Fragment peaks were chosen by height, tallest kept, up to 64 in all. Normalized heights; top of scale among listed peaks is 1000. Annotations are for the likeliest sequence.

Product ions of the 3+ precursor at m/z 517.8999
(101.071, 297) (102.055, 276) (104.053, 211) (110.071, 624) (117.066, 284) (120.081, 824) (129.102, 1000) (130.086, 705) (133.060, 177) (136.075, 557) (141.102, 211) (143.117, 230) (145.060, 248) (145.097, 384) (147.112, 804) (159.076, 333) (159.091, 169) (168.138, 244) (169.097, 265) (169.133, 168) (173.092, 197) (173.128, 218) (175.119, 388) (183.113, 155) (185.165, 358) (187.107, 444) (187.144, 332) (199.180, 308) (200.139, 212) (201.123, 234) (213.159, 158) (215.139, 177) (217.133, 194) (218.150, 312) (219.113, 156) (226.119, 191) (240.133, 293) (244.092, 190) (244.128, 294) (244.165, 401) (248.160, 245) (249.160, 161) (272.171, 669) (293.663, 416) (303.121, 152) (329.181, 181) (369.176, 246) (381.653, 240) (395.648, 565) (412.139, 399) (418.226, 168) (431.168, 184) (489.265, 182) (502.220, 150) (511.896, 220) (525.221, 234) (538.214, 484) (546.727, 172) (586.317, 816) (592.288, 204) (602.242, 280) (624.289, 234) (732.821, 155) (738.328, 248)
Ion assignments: immonium Q = 101.071; a2 = 117.066; y1-H2O = 129.102; y1-NH3 = 130.086; immonium Y = 136.075; b2 = 145.060; y1 = 147.112; y2 = 248.160; precursor-H2O³⁺ = 511.896; y9-NH3²⁺ = 538.214; y9²⁺ = 546.727; y5 = 592.288; y13²⁺ = 732.821
Peptide candidates:
#1 SGTLTYEAVDQTTK, carrying a calcium ion in place of two protons (+37.947 Da) at an undetermined site (confidence 40%)
Measured neutral mass: 1550.678 Da

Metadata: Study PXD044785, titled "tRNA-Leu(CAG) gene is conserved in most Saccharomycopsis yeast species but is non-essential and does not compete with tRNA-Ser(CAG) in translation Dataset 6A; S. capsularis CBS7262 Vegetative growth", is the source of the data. The biological material was derived from Saccharomycopsis capsularis. The sample: strain: CBS7262; material: cells; time: vegetative growth, 3 days; medium: YPD agar. Peptides were produced with trypsin as the protease. Spectra from Q Exactive, fragmentation method HCD.